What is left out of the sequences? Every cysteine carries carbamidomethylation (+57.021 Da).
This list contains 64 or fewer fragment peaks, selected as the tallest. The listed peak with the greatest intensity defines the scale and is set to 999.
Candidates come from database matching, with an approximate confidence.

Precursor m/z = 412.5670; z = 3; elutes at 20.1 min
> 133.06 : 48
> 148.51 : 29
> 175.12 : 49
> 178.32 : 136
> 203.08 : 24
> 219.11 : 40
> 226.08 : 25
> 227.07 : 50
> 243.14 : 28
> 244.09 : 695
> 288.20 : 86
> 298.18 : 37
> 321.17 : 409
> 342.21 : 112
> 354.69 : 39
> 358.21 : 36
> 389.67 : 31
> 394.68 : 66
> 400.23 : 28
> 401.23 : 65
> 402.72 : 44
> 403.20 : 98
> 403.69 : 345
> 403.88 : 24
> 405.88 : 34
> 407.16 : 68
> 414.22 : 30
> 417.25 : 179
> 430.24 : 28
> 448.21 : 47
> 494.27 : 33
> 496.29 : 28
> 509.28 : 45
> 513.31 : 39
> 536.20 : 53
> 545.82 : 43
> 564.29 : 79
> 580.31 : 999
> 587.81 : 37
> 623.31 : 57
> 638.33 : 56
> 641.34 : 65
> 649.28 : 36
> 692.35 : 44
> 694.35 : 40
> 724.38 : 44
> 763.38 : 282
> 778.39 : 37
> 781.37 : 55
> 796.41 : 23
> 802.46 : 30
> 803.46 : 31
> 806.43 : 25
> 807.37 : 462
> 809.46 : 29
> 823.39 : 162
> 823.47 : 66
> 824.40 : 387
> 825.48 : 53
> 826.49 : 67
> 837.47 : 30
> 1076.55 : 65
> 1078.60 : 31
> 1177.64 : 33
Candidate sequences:
- ERPLVPNSAPR [secure]
Formula: C53H90N18O16
Calculated monoisotopic mass: 1234.6782 Da
Error: +0.8 ppm
Intensity explained: 14%
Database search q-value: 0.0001
Order not shown by the fragments: R2-P3, P6-N7, S8-P10
Annotated peaks:
175.12	y1
430.24	y4
641.34	y6
321.17	y6^2
414.22	z4
724.38	z7
837.47	z8
545.82	z10^2
496.29	b4
298.18	b5^2
400.23	c3
513.31	c4
823.47	c7
1078.60	c10

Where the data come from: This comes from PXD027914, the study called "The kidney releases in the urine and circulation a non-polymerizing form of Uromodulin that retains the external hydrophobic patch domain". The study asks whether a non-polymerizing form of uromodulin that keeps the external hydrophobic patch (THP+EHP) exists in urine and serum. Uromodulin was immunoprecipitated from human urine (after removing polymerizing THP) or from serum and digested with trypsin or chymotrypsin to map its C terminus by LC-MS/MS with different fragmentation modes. Sample conditions: organism: Homo sapiens; method: Orbitrap Fusion Lumos, trypsin digest, EThcD. Proteins were subjected to digestion with trypsin. These are EThcD spectra.